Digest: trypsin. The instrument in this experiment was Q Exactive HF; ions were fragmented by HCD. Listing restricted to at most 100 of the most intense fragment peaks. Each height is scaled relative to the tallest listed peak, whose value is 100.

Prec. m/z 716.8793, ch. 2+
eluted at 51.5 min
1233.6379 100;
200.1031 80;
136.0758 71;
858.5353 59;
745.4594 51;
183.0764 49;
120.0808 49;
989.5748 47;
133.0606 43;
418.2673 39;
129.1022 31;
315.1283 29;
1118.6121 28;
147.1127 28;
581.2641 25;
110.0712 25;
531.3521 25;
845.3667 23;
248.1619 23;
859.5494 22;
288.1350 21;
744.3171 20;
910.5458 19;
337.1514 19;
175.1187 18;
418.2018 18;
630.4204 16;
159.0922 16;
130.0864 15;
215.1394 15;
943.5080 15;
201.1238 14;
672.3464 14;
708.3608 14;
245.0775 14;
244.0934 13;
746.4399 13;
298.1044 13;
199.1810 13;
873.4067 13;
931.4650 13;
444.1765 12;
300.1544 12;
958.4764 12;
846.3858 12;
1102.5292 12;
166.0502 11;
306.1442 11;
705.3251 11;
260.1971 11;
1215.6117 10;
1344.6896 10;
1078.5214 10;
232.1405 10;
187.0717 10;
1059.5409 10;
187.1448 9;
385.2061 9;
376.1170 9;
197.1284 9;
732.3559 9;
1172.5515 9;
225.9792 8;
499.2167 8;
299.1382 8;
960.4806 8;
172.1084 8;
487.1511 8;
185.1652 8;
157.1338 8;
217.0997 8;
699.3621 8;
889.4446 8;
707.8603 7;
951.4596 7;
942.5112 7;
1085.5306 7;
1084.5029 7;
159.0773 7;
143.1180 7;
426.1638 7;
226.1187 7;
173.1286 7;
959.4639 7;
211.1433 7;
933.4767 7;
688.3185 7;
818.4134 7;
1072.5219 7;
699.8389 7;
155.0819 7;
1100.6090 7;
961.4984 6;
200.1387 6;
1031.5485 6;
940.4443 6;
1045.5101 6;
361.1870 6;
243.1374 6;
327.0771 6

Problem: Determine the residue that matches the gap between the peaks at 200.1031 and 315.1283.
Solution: The gap is 115.0252, which matches aspartate (D), residue mass 115.0269.

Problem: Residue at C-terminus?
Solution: Lysine, i.e. K.

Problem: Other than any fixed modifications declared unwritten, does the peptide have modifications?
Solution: No modifications to list.

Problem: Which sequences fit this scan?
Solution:
1. AQDEMIDVIGITK (confidence 90%)

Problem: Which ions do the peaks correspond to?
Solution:
1233.64 y11
200.10 b2
858.54 y8
745.46 y7
183.08 b2-NH3
989.57 y9
418.27 y4
129.10 y1-H2O
315.13 b3
1118.61 y10
147.11 y1
531.35 y5
248.16 y2
630.42 y6
130.09 y1-NH3
215.14 internal IT
672.35 y12-H2O++
708.36 precursor-NH3++
245.08 internal DE
244.09 internal QD
298.10 b3-NH3
444.18 b4
1215.61 y11-H2O
1344.69 y12-NH3
187.14 internal IT-CO
385.21 internal DVIG
376.12 internal DEM
197.13 internal IT-H2O
172.11 a2
707.86 precursor-H2O++
426.16 b4-H2O
1100.61 y10-H2O

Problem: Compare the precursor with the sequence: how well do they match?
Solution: m/z calculated: 716.8712. Resulting error: +11.2 ppm.

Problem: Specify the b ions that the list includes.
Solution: b2, b3 and b4.

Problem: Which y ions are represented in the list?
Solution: y1, y2, y4, y5, y6, y7, y8, y9, y10 and y11.

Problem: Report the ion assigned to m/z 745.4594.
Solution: It is y7 at m/z 745.4594: the last 7 residues (DVIGITK), charge 1+.